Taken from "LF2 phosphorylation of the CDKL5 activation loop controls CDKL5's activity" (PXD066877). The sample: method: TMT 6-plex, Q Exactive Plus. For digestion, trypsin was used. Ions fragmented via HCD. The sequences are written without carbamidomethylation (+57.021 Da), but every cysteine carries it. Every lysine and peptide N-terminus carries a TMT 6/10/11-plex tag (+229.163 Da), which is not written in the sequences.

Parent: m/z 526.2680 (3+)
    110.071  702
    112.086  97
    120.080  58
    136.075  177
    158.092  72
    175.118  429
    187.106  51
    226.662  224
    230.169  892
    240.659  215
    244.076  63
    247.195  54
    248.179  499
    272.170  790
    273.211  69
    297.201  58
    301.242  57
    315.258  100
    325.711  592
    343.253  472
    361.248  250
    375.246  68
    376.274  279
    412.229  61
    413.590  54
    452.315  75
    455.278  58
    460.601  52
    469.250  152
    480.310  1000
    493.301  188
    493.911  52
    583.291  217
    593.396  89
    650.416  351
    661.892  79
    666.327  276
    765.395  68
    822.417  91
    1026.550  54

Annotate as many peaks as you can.
175.118 [y(1) +R]; 272.170 [y(2) +P]; 343.253 [b(1) +L]; 480.310 [b(2) +H]; 240.659 [b(2)^2]; 593.396 [b(3) +L]; 297.201 [b(3)^2]; 650.416 [b(4) +G]; 325.711 [b(4)^2]; 375.246 [b(5)^2 +V]; 158.092 [y(1)-NH3]; 412.229 [y(4)-H3PO4]; 469.250 [y(5)-H3PO4]; 583.291 [y(6)-H3PO4]; 315.258 [a(1)]; 452.315 [a(2)]; 110.071 [imm. H]; 112.086 [imm. R-NH3]; 230.169 [tag ion]

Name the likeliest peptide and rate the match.
LHLGVM(ox)NGAS(ph)PR
Estimated probability: 0.99

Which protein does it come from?
Phosphodiesterase (CHLRE_02g143350v5, A0A2K3E413), residues 641 to 652.

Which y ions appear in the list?
y1 and y2.